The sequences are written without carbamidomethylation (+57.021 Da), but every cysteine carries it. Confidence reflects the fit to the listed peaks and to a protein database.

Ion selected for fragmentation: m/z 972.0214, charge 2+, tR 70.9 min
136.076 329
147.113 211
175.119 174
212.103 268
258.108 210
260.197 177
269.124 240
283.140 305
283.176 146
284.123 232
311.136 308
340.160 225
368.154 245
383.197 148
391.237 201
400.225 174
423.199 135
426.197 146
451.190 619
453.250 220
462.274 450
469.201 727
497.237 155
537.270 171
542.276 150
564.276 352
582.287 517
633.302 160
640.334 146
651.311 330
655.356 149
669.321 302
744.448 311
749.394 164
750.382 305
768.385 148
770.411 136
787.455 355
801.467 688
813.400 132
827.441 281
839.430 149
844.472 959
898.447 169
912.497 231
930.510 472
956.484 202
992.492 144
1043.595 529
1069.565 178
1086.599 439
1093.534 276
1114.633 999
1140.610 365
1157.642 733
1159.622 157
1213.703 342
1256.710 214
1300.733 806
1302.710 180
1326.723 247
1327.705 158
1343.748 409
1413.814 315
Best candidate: not identified
Neutral mass: 1942.028 Da

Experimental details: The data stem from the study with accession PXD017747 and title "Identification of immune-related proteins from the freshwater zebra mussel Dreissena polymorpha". The biological source of the sample is Dreissena polymorpha. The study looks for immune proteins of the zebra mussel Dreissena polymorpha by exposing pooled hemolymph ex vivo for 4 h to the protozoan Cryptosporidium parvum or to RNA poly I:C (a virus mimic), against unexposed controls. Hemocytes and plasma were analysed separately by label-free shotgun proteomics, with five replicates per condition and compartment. Enzyme used for proteolysis: trypsin. Recorded on Q Exactive HF.